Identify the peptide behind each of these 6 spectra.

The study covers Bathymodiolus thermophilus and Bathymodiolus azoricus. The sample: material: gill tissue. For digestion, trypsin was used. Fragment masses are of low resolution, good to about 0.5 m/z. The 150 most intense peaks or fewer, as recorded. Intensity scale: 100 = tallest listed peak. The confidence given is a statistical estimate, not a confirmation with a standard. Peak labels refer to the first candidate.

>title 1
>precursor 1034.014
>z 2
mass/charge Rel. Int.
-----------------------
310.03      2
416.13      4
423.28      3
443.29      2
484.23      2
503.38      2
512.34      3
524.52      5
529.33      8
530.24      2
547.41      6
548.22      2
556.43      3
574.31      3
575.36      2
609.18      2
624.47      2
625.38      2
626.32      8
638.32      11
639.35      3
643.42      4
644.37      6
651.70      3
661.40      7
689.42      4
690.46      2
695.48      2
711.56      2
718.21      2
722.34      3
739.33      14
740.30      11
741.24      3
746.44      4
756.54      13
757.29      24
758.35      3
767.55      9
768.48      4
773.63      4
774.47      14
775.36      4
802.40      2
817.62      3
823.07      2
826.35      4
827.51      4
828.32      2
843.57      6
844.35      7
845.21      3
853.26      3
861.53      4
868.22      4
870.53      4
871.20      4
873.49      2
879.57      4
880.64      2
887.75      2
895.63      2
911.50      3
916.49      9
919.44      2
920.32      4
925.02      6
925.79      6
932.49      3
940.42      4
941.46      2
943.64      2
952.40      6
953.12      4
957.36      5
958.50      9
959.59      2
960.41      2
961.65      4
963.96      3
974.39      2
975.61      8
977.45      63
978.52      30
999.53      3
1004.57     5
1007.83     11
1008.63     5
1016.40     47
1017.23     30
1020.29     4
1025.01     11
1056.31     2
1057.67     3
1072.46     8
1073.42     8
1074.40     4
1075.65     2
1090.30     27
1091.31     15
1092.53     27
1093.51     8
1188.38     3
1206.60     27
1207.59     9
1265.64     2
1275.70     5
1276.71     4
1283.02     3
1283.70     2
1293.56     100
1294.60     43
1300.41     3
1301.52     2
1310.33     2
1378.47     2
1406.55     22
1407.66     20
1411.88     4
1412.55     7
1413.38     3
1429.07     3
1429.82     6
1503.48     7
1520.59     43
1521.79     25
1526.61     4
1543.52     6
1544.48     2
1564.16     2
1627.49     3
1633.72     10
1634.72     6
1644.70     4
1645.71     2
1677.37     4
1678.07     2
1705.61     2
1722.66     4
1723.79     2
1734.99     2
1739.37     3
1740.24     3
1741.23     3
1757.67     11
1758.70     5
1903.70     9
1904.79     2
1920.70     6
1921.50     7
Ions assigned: y2 (310.03), y3 (423.28), y5 (638.32), y6 (767.55), y8 (977.45), y9 (1092.53), y10 (1206.60), y11 (1293.56), y12 (1406.55), y13 (1520.59), y14 (1633.72), b7 (774.47), b10 (1090.30), b12 (1300.41), b14 (1543.52), b15 (1644.70), b16 (1757.67), b17 (1920.70), b4-H2O (416.13), b7-H2O (756.54), b7-NH3 (757.29), b8-NH3 (844.35), b9-H2O (957.36), b9-NH3 (958.50), b10-H2O (1072.46), b13-NH3 (1412.55), b14-NH3 (1526.61), b17-NH3 (1903.70), precursor-H2O(2+) (1025.01), y5 iso1 (639.35), b7-NH3 iso1 (758.35), y6 iso1 (768.48), b7 iso1 (775.36), b8-NH3 iso1 (845.21), b9-NH3 iso1 (959.59), y8 iso1 (978.52), b10 iso1 (1091.31), y9 iso1 (1093.51), y10 iso1 (1207.59), y11 iso1 (1294.60), b12 iso1 (1301.52), y12 iso1 (1407.66), b13-NH3 iso1 (1413.38), y13 iso1 (1521.79), b14 iso1 (1544.48), y14 iso1 (1634.72), b15 iso1 (1645.71), b16 iso1 (1758.70), b17-NH3 iso1 (1904.79), b17 iso1 (1921.50)
Proposed sequence: MSNTLNLSNDPIENTLYK, 90%

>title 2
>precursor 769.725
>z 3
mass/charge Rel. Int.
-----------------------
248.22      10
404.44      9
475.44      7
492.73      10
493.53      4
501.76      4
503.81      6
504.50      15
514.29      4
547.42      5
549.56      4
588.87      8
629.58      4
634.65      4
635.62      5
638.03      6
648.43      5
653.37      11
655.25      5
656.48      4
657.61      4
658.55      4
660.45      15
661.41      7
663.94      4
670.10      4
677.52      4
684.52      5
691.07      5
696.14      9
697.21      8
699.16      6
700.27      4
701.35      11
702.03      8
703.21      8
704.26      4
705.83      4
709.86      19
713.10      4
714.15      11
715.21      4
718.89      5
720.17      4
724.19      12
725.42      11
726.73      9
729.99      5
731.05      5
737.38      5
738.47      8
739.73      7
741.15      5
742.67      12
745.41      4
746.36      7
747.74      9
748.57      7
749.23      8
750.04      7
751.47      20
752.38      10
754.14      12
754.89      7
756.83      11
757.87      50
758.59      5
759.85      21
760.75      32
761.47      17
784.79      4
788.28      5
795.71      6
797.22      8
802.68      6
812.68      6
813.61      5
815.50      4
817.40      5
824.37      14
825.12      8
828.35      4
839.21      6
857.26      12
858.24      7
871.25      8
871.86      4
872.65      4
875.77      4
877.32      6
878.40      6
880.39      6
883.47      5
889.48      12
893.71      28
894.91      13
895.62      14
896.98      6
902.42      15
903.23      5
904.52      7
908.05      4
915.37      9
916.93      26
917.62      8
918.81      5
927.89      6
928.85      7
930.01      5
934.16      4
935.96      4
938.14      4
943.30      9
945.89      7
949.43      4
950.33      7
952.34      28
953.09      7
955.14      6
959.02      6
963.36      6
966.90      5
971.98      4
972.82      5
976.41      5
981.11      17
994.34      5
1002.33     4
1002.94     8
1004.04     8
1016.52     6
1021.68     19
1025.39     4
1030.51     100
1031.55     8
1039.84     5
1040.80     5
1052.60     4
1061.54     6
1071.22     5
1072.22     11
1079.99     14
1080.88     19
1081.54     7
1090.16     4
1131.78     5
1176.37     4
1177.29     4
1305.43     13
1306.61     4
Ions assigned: y2 (248.22), y4 (404.44), y5 (475.44), y7 (660.45), y8 (761.47), y9 (889.48), y14(2+) (754.14), b12(2+) (653.37), b13(2+) (709.86), b15(2+) (824.37), b17(2+) (916.93), b19(2+) (981.11), b20(2+) (1030.51), b20-H2O(2+) (1021.68), b21-H2O(2+) (1072.22), y17(2+) or a9 (902.42), y7 iso1 (661.41)
Proposed sequence: SVGM[Oxidation]LPLSEM[Oxidation]VEIQTNAAGVTK, 99%

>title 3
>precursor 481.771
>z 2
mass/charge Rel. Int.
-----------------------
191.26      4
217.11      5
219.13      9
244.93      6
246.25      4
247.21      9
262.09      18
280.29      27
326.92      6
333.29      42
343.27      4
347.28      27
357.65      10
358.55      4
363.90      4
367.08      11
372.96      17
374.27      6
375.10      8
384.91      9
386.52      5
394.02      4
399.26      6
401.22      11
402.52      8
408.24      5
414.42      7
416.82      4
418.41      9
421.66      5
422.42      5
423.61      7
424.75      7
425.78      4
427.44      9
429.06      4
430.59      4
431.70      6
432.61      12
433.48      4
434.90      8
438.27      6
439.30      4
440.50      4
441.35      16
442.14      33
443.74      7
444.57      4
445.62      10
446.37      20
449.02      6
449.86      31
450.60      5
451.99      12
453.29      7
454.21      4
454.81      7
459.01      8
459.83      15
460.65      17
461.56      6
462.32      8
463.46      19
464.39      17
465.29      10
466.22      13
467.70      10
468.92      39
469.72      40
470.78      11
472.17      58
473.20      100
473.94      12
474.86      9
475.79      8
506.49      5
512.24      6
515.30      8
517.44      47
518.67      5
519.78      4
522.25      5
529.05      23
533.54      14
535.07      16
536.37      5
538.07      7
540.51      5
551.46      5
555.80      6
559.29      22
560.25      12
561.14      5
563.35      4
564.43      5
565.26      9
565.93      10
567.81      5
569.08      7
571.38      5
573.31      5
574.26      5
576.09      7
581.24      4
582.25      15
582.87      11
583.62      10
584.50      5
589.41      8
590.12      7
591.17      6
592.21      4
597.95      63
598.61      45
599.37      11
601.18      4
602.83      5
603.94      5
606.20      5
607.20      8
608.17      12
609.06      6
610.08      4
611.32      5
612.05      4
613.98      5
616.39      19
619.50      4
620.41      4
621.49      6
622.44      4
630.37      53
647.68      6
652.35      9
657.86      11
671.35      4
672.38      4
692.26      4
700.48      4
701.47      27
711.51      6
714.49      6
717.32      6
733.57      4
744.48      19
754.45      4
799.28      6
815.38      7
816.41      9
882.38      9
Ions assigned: y2 (246.25), y3 (347.28), y5 (517.44), y6 (630.37), y7 (701.47), b2 (262.09), b3 (333.29), b4 (446.37), b6 (616.39), b8 (816.41), precursor-H2O(2+) (473.20)
Proposed sequence: M[Oxidation]NALGITVK, 99%

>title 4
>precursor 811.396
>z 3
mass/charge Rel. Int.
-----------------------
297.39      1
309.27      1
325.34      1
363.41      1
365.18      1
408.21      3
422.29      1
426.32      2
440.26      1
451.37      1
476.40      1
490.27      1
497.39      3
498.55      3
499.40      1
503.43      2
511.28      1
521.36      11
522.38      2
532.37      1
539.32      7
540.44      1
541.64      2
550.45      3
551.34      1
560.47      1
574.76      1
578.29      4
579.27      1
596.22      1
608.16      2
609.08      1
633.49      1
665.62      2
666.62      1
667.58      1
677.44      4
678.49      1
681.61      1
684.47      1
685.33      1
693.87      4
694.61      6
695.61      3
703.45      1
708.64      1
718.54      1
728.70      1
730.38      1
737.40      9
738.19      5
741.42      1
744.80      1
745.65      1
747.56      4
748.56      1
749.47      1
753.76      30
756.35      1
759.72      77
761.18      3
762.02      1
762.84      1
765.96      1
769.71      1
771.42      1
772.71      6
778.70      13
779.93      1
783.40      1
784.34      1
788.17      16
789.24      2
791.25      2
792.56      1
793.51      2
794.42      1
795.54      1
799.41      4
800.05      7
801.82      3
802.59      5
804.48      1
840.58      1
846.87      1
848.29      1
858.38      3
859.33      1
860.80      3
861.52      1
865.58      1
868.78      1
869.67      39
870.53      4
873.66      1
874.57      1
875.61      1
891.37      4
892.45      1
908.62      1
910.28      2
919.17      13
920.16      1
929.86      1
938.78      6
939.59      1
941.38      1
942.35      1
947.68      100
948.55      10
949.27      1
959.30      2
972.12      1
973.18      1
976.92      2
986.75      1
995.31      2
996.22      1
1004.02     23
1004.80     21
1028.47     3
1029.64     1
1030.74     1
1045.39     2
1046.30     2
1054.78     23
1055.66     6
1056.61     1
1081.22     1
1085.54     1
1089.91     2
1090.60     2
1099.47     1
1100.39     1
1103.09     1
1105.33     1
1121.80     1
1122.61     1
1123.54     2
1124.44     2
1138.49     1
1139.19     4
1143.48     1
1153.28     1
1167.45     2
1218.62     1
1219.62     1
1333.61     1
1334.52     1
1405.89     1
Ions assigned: y9 (891.37), y11(2+) (550.45), y15(2+) (737.40), y16(2+) (788.17), y17(2+) (869.67), y18(2+) (919.17), y19(2+) (947.68), y20(2+) (1004.02), y21(2+) (1054.78), y23(3+) (759.72), y24(3+) (778.70), b6 (539.32), b9 (858.38), b5-H2O (408.21), b6-H2O (521.36), b7-H2O (578.29), b8-H2O (677.44), y23-H2O(3+) or y23-NH3(3+) (753.76), b6-H2O iso1 (522.38), b6 iso1 (540.44), b7-H2O iso1 (579.27), b8-H2O iso1 (678.49), b9 iso1 (859.33), y9 iso1 (892.45)
Proposed sequence: VGPATLGVYTSGDDAHSTNVNASAK, 99%

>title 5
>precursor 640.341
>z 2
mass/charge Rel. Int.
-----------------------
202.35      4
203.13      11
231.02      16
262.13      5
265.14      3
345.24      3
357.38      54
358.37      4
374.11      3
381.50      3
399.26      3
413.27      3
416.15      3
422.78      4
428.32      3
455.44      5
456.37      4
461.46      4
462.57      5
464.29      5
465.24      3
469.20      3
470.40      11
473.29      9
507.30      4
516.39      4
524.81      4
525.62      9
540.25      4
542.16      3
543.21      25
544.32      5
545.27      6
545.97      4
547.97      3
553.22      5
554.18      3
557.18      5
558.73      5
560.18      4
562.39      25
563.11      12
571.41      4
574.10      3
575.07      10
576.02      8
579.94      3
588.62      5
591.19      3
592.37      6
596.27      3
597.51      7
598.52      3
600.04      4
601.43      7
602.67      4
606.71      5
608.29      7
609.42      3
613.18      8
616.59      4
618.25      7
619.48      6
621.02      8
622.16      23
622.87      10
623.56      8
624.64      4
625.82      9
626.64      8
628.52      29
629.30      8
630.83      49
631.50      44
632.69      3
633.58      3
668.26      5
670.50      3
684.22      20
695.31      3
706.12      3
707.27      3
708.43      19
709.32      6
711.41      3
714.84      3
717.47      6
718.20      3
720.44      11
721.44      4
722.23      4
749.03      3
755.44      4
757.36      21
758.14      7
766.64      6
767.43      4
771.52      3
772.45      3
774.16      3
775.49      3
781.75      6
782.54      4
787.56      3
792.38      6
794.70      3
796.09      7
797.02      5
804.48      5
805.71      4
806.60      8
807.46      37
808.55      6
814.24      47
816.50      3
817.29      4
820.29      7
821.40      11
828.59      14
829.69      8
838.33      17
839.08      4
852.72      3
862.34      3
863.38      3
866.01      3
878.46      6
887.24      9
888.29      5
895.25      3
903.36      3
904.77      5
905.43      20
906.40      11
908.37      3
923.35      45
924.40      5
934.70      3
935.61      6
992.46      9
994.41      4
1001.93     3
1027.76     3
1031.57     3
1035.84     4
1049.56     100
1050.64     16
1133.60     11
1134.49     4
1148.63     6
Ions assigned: y3 (357.38), y4 (470.40), y6 (720.44), y7 (807.46), y8 (935.61), y9 (992.46), y10 (1049.56), y11 (1148.63), y11(2+) (575.07), b2 (231.02), b4 (345.24), b5 (473.29), b6 (560.18), b9 (923.35), b11 (1133.60), y10-H2O (1031.57), b6-NH3 (543.21), b8-H2O (792.38), b9-H2O (905.43), a2 (203.13), precursor-H2O(2+) (631.50), y3 iso1 (358.37), b6-NH3 iso1 (544.32), y6 iso1 (721.44), y7 iso1 (808.55), b9 iso1 (924.40), y10 iso1 (1050.64), b11 iso1 (1134.49)
Proposed sequence: MVGGQSSYLPLK, 99%

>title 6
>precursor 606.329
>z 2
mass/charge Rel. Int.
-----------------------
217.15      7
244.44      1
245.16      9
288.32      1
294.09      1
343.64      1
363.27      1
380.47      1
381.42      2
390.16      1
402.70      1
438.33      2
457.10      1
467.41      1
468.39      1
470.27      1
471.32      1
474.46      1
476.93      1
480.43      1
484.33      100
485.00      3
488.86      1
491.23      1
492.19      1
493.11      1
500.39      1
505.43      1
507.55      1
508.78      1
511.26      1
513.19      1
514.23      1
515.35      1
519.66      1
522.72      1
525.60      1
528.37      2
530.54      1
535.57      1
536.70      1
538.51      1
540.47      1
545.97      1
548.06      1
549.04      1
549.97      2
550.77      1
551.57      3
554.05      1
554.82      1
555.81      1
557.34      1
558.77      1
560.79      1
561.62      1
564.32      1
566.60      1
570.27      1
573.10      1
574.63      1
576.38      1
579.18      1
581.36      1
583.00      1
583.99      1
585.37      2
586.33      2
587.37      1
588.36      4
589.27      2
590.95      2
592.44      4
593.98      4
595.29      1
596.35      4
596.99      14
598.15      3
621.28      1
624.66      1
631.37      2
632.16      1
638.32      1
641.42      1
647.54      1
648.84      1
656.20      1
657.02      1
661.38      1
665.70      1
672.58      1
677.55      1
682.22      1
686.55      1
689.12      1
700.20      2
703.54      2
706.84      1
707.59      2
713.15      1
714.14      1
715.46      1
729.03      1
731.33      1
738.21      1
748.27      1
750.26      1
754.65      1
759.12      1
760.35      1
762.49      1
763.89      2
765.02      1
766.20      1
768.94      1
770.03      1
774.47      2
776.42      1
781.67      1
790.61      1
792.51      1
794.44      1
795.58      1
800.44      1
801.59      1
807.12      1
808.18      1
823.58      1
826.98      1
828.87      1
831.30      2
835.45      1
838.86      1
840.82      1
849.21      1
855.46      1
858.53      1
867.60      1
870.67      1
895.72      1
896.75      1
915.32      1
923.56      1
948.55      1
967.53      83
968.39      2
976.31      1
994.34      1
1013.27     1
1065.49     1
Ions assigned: y5 (551.57), y7 (707.59), y9 (967.53), y9(2+) (484.33), b2 (245.16), b8 (831.30), a2 (217.15), precursor-H2O(2+) (596.99), y9 iso1 (968.39)
Proposed sequence: IMPYVGLGYAK, 98%